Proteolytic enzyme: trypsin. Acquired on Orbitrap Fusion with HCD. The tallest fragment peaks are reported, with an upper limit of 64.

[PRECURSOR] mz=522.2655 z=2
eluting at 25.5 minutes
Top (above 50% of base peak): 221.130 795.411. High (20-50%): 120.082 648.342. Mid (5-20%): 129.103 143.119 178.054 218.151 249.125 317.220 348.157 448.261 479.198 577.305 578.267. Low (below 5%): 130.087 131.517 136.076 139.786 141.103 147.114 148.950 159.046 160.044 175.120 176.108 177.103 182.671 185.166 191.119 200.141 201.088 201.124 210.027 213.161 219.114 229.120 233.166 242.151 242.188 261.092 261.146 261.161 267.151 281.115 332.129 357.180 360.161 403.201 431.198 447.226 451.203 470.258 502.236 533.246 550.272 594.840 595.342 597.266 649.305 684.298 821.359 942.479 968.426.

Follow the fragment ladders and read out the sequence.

A precursor at m/z 522.2655 with charge 2+ means a neutral mass of 1042.516 Da.

y ions, from the C-terminus, starting at water plus a proton (19.018):
y1 147.114: +128.096 = K
y2 218.151: +71.037 = A
y3 317.220: +99.069 = V
y4 448.261: +131.041 = M
y5 577.305: +129.044 = E
y6 648.342: +71.037 = A
y7 795.411: +147.069 = F
y8 942.479: +147.068 = F
Last y -> MH+ (whole peptide): 101.04 = T

The spectrum is assigned to TFFAEMVAK, calculated mass 1042.516 Da.

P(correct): 99%
Peak labels:
147.114  y(1) +K
218.151  y(2) +A
317.220  y(3) +V
448.261  y(4) +M
577.305  y(5) +E
648.342  y(6) +A
795.411  y(7) +F
942.479  y(8) +F
249.125  b(2) +TF
129.103  y(1)-H2O
130.087  y(1)-NH3
200.141  y(2)-H2O
201.124  y(2)-NH3
578.267  b(5)-H2O
221.130  a(2)
191.119  int FA-CO
201.088  int AE
219.114  int FA
261.092  int EM
332.129  int AEM
348.157  int FAE
360.161  int EMV
431.198  int AEMV
479.198  int FAEM
120.082  imm. F